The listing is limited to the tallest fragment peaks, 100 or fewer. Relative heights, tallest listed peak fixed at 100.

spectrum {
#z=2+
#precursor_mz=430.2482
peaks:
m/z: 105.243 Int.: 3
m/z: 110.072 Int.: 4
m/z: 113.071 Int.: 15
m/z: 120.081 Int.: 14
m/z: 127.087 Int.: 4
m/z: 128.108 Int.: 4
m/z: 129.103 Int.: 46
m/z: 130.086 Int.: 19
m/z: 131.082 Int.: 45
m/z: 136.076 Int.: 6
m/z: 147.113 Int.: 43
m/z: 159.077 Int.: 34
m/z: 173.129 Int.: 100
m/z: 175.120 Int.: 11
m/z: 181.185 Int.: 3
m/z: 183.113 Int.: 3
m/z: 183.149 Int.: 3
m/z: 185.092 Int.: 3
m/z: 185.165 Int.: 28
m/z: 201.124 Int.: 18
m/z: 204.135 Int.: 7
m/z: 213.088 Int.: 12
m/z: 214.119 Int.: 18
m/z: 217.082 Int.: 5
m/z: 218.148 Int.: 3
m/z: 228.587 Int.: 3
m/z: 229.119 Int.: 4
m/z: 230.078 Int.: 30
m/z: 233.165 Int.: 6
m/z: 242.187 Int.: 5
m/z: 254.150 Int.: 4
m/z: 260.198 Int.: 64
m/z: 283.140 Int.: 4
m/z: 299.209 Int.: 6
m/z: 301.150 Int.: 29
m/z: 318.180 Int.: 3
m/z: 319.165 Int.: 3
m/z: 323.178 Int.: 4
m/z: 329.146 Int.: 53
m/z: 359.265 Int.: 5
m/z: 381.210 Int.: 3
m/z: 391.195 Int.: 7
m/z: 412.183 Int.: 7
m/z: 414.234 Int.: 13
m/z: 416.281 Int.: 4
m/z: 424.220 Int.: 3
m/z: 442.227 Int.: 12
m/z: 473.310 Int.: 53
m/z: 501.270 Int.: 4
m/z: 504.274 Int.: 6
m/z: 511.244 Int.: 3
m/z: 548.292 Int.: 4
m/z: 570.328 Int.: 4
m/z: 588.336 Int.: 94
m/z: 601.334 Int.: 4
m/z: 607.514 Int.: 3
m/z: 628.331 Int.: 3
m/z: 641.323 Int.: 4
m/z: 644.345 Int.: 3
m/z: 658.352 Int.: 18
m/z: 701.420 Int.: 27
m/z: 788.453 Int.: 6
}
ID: ASIDGGVLK (almost certain, 99%)
Error: +0.9 ppm
Share of listed intensity explained: 71%
From protein: Orotate phosphoribosyltransferase (ura-5, Q7RVF7)
Measured neutral mass: 858.482 Da
Residues the ladder does not order: none
Peaks accounted for: 129.103 = y1-H2O+ | 130.086 = y1-NH3+ | 131.082 = a2+ | 147.113 = y1+ | 159.077 = b2+ | 173.129 = SI-CO internal | 183.113 = SI-H2O internal | 201.124 = SI internal | 214.119 = GGV internal | 229.119 = ID internal | 230.078 = DGG internal | 242.187 = y2-H2O+ | 254.150 = b3-H2O+ | 260.198 = y2+ | 329.146 = DGGV internal | 359.265 = y3+ | 416.281 = y4+ | 473.310 = y5+ | 570.328 = y6-H2O+ | 588.336 = y6+ | 701.420 = y7+ | 788.453 = y8+

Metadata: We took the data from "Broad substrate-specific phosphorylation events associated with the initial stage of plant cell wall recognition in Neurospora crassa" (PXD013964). The biological material was derived from Neurospora crassa. Experimental condition: strain: FGSC 2489; genotype: wild type; medium: Vogel's salts, pre-grown on 2% sucrose; treatment: cellobiose; dose: 0.5%; time: 2 minute. The digesting enzyme was trypsin. The instrument used was Q Exactive.